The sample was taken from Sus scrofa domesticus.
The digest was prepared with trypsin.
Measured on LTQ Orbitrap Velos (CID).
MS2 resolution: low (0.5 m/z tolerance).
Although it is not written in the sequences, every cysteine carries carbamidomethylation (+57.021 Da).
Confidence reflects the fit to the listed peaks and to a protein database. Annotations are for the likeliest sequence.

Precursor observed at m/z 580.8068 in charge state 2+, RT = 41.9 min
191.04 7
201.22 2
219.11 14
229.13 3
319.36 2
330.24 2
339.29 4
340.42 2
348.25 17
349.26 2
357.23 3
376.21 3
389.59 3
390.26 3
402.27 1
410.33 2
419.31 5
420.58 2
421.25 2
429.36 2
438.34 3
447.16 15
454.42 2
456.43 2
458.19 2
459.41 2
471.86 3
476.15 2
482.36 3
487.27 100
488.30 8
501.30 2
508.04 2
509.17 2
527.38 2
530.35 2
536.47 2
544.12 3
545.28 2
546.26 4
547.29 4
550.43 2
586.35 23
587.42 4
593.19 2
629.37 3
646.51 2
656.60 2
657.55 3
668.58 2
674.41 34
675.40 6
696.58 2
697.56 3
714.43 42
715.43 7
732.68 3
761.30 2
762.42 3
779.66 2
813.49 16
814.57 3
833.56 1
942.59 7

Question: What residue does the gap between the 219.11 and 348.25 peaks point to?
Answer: Observed 129.14, residue mass 129.04, matched to glutamate (E).

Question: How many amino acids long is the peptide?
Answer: 11 residues.

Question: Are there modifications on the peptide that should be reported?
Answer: No reportable modification.

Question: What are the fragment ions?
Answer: 319.36 (y3 +GSR), 390.26 (y4 +A), 487.27 (y5 +P), 586.35 (y6 +V), 714.43 (y7 +Q), 813.49 (y8 +V), 942.59 (y9 +E), 471.86 (y9++), 219.11 (b2 +AF), 348.25 (b3 +E), 447.16 (b4 +V), 674.41 (b6 +QV), 419.31 (a4), 547.29 (a5), 488.30 (y5 isotope), 587.42 (y6 isotope), 675.40 (b6 isotope), 715.43 (y7 isotope)

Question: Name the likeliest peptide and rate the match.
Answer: AFEVQVPAGSR
Confidence: confident

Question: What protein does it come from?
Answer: Solute carrier family 2, facilitated glucose transporter member 3 (SLC2A3, O62787), residues 464 to 474.

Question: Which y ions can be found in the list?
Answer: y3, y4, y5, y6, y7, y8 and y9.